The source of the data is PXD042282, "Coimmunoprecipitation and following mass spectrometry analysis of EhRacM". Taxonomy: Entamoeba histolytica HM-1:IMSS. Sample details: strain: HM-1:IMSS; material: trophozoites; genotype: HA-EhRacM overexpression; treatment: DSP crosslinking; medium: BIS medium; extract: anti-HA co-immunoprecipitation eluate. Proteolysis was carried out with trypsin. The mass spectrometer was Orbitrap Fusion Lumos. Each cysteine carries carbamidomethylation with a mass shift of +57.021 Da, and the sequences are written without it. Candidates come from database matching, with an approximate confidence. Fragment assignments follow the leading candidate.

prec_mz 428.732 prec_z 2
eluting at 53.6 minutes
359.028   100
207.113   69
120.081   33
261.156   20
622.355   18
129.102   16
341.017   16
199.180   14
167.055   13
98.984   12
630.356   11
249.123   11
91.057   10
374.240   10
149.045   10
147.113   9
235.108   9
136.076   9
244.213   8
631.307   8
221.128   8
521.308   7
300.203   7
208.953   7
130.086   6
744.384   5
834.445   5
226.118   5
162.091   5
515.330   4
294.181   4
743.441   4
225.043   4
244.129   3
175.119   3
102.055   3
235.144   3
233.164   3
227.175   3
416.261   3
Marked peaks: 147.113: y1 +K; 261.156: y2 +N; 374.240: y3 +I; 521.308: y4 +F; 622.355: y5 +T; 235.108: b2 +SF; 129.102: y1-H2O; 130.086: y1-NH3; 244.129: y2-NH3; 207.113: a2; 120.081: immonium F
Top candidate: SFTFINK (confidence 99%)
Modified residues: none
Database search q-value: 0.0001
Taxon: Entamoeba histolytica
Neutral mass: 855.449 Da